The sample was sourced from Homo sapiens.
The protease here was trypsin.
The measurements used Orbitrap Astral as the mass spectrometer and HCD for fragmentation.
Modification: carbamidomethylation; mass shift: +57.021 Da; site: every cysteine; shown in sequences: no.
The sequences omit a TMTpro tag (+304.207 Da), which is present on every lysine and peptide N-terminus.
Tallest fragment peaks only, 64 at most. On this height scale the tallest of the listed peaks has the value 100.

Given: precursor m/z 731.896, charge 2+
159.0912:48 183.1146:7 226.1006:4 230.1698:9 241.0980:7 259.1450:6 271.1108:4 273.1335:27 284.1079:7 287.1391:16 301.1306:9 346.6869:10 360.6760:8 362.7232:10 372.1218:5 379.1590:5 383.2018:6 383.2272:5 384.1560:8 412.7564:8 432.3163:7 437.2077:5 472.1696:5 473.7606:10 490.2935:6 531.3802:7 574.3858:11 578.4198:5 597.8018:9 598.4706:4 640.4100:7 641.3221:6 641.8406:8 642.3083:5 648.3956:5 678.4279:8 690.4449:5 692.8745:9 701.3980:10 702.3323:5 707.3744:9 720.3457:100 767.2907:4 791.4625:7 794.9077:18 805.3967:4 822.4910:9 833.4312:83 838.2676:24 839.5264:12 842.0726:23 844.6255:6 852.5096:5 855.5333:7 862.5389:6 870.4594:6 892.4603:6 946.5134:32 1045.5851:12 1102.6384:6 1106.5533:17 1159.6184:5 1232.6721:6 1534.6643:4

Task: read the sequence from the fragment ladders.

Converting the precursor at m/z 731.896 (2+) to neutral mass gives 1461.777 Da.

Stepping through the b ions from the N-terminus, beginning from a proton (1.007):
b2 490.2935: +489.2862 = possibly A + N, or G + Q, after taking off the terminal +304.21
b4 720.3457: +230.0522 = possibly D + D
b5 833.4312: +113.0855 = L/I
b6 946.5134: +113.0822 = L/I
b7 1045.5851: +99.0717 = V
b8 1159.6184: +114.0333 = N
Going from the last b ion to the whole peptide (MH+ minus water): 285.16 = possibly E + R, or V + W

That gives [gap 489.2862][gap 230.0522]LLVN[gap 285.16]; these steps do not settle the rest. Read L as L or I.

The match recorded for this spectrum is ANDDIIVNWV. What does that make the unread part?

[TMTpro]-AN weighs 489.287, for the gap of 489.2862.
DD weighs 230.054, for the gap of 230.0522.
WV weighs 285.148, for the gap of 285.16.
Calculated mass 1461.779 Da; observed 1461.777 Da.

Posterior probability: 99%
Ion assignments: b2 490.29 | b4 720.35 | b5 833.43 | b6 946.51 | b7 1045.59 | b8 1159.62 | b4-H2O 702.33 | imm. W 159.09